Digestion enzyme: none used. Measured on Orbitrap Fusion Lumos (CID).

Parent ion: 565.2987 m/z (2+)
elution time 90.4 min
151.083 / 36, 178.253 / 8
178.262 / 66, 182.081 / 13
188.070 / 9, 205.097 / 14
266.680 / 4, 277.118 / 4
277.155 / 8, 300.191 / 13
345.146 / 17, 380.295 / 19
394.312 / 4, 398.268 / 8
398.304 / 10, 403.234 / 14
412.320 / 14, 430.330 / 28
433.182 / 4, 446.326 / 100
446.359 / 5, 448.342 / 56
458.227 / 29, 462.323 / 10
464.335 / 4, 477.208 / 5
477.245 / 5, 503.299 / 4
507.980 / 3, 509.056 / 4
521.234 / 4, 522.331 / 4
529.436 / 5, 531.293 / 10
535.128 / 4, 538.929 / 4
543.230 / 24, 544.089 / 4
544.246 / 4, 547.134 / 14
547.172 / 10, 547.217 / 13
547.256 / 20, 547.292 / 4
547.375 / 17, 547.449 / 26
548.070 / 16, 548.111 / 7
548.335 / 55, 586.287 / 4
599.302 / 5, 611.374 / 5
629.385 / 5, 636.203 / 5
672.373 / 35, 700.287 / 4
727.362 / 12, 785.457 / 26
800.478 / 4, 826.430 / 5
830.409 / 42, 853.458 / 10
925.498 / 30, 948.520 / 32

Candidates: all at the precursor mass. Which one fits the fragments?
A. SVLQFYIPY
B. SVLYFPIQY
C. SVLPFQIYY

The answer is C. Number of matched b and y ions: 4 for A, 4 for B and 9 for C.

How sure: 0.99
What each peak is: y1 at 182.081, b3 at 300.191, y2 at 345.146, y3 at 458.227, y4 at 586.287, b6 at 672.373, b7 at 785.457, y6 at 830.409, b8 at 948.520
Probably mixed in: EENLLQVVW (2+, m/z 565.30): y1 at 205.097, y3 at 403.234, y4 at 531.293, b5 at 599.302, b6 at 727.362, b7 at 826.430, b8 at 925.498